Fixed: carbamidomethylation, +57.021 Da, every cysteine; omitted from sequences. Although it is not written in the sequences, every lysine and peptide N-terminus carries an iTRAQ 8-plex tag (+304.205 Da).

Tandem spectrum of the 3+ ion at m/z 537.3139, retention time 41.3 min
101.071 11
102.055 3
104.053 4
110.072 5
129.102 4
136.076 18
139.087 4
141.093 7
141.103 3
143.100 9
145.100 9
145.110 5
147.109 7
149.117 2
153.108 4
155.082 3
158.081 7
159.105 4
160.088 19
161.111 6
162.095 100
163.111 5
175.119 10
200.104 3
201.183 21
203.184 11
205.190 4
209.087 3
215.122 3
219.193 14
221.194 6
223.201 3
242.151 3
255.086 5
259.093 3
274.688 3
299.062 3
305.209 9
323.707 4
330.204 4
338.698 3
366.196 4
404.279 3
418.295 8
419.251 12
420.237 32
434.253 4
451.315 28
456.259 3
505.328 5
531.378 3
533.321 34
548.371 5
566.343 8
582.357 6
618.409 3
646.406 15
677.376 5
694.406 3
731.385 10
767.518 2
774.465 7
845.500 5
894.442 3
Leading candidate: DLLQAAQDK
Confidence: secure
Also possible: none
Mass error: -6.1 ppm
Explained intensity: 30%
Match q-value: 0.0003
Protein match: Laminin subunit beta-2 (LAMB2, P55268)
Neutral mass: 1608.920 Da
Residues whose order the peaks leave open: none
Interpreted peaks:
533.321  b2
420.237  b1
451.315  y1
646.406  b3
101.071  Imm-Q
305.209  tag ion
566.343  y2
774.465  b4
505.328  a2
677.376  y3-NH3
845.500  b5
694.406  y3
618.409  a3
338.698  y3-H2O++

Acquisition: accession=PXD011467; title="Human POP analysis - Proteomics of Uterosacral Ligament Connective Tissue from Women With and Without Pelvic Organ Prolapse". Sample source (organism): Homo sapiens. Experimental condition: material: uterosacral ligament connective tissue. The digestion used trypsin. The instrument was Q Exactive.